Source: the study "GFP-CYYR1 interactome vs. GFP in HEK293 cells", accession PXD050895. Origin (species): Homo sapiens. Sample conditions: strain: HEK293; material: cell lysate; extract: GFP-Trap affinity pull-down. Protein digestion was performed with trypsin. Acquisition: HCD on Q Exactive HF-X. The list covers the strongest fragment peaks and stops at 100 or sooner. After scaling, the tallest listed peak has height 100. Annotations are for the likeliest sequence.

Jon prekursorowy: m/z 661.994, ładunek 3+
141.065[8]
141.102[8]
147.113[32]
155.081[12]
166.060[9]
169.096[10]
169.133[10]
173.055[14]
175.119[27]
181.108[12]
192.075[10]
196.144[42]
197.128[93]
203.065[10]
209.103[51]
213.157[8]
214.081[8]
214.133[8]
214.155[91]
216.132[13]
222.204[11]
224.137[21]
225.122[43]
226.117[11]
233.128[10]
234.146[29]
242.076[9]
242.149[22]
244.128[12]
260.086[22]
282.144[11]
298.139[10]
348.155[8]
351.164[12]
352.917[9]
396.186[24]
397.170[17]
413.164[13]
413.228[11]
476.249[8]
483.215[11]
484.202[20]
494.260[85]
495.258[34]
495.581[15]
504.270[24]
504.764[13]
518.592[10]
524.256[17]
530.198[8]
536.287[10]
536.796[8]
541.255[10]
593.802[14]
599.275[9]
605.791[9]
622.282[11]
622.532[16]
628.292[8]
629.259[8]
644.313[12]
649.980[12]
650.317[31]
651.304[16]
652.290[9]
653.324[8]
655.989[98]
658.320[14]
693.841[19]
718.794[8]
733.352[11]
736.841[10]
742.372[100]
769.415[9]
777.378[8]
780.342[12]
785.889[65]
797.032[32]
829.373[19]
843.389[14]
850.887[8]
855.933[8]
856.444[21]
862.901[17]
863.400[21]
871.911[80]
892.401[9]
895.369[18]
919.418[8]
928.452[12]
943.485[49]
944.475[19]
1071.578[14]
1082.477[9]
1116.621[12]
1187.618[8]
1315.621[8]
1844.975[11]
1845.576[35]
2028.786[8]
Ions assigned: 141.102 int PA-CO | 147.113 y1 | 169.096 int PA | 173.055 int GD | 203.065 int DS | 214.155 a2 | 216.132 y2-H2O | 224.137 b2-H2O | 225.122 b2-NH3 | 234.146 y2 | 242.076 int GDS-H2O | 242.149 b2 | 244.128 int DK | 260.086 int GDS | 282.144 b3-NH3 | 298.139 int PAE | 348.155 int PYS | 396.186 b4-H2O | 397.170 b4-NH3 | 413.164 int PAED | 476.249 y4-H2O | 483.215 b5-H2O | 484.202 b5-NH3 | 494.260 y4 | 536.287 y9++ | 541.255 int PAEDK | 593.802 y10++ | 599.275 b12-H2O++ | 628.292 int PAEDKS | 651.304 b7-H2O | 652.290 b7-NH3 | 655.989 parent-H2O+++ | 658.320 y11++ | 693.841 y12++ | 733.352 y13-H2O++ | 736.841 b14-H2O++ | 742.372 y13++ | 769.415 y6 | 777.378 y14-NH3++ | 780.342 b8-H2O | 785.889 y14++ | 843.389 y15++ | 856.444 y7 | 862.901 y16-H2O++ | 863.400 y16-NH3++ | 871.911 y16++ | 895.369 b9-H2O | 919.418 b17++ | 928.452 y17++ | 943.485 y8 | 1071.578 y9 | 1315.621 y11
Match: QLGDSPAEDKSSFKPYSK
Match confidence: secure
Competing matches: none found
Mods: none
Chemical formula: C87H134N22O31
Calculated mass: 1982.9585 Da
Share of listed intensity explained: 61%
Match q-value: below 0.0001
Residues whose order the peaks leave open: F13-K14, P15-Y16